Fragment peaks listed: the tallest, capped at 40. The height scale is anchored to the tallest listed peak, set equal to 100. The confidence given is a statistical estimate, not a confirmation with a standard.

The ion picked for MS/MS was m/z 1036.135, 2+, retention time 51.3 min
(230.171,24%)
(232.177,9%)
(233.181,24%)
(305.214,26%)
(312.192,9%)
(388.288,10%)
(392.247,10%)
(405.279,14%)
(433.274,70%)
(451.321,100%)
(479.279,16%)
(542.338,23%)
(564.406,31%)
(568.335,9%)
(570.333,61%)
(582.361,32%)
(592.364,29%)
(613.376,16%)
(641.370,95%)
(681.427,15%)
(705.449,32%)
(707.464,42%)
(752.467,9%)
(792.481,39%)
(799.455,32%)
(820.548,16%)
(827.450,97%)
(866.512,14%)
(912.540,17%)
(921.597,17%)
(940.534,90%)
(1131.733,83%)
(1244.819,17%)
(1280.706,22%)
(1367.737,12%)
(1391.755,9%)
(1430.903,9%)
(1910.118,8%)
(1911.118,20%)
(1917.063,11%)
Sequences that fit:
1. (+304.21)-QHAWLPLTIE(+14.02)IK(+304.21) [90%]
Modified residues: a TMTpro tag on the N-terminus, methylation on E10 and a TMTpro tag on K12
Share of listed intensity explained: 72%
Cleavages seen: 10 of 11
Protein: T-cell leukemia/lymphoma protein 1A (TCL1A, P56279)
Observed mass: 2070.255 Da
Interpreted peaks:
(230.171,24%) unassigned
(232.177,9%) unassigned
(233.181,24%) unassigned
(305.214,26%) whole tag
(312.192,9%) internal PLT
(388.288,10%) unassigned
(392.247,10%) unassigned
(405.279,14%) a1
(433.274,70%) b1
(451.321,100%) y1
(479.279,16%) unassigned
(542.338,23%) a2
(564.406,31%) y2
(568.335,9%) internal PLTIE(+14.02)
(570.333,61%) b2
(582.361,32%) unassigned
(592.364,29%) unassigned
(613.376,16%) a3
(641.370,95%) b3
(681.427,15%) unassigned
(705.449,32%) unassigned
(707.464,42%) y3
(752.467,9%) unassigned
(792.481,39%) unassigned
(799.455,32%) a4
(820.548,16%) y4
(827.450,97%) b4
(866.512,14%) unassigned
(912.540,17%) a5
(921.597,17%) y5
(940.534,90%) b5
(1131.733,83%) y7
(1244.819,17%) y8
(1280.706,22%) unassigned
(1367.737,12%) unassigned
(1391.755,9%) unassigned
(1430.903,9%) y9
(1910.118,8%) unassigned
(1911.118,20%) unassigned
(1917.063,11%) unassigned

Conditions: Sample from Homo sapiens. Experimental condition: material: cells; health: childhood B cell precursor acute lymphoblastic leukemia; extract: soluble protein after heat treatment; fraction: 56. The proteins were cleaved with trypsin. Instrument: Q Exactive HF (fragmentation by HCD).